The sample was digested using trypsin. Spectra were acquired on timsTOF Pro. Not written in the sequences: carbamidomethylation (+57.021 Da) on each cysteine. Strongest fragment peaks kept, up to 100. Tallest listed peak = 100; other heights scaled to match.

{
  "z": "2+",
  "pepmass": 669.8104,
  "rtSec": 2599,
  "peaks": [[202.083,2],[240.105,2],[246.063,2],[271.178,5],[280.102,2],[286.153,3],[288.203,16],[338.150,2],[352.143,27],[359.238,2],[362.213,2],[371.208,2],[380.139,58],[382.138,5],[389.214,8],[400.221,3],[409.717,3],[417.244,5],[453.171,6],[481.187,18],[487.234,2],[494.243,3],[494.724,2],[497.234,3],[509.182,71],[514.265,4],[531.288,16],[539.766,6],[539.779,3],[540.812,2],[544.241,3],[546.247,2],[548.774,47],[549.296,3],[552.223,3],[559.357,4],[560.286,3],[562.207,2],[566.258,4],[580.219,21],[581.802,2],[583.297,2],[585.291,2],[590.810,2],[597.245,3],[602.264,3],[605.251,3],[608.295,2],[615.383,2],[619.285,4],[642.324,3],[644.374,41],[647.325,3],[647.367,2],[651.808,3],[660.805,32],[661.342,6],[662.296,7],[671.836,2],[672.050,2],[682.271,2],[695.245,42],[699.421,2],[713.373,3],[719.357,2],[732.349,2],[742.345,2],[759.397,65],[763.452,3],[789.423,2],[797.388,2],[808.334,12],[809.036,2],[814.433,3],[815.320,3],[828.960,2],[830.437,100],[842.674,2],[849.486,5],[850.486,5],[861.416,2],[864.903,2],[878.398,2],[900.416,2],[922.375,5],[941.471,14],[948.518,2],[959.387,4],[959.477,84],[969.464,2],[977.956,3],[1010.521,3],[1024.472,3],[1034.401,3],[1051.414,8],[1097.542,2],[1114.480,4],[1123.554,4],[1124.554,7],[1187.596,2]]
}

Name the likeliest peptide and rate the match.
1) (pyro)-QMHEADLNELR, very high

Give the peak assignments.
271.178 y2-NH3 | 288.203 y2 | 352.143 a3 | 380.139 b3 | 400.221 y3-NH3 | 417.244 y3 | 453.171 b8-NH3++ | 481.187 a4 | 509.182 b4 | 514.265 y4-NH3 | 531.288 y4 | 539.766 y9-H2O++ | 548.774 y9++ | 552.223 a5 | 562.207 b5-H2O | 580.219 b5 | 644.374 y5 | 660.805 parent-H2O++ | 695.245 b6 | 759.397 y6 | 808.334 b7 | 830.437 y7 | 922.375 b8 | 941.471 y8-H2O | 959.477 y8 | 1034.401 b9-NH3 | 1051.414 b9
Apparently also in the isolation window: TLNCSFIIQNK, 2+, precursor 669.35. Ions: 389.214 y3 | 615.383 y5 | 849.486 y7 | 1123.554 y9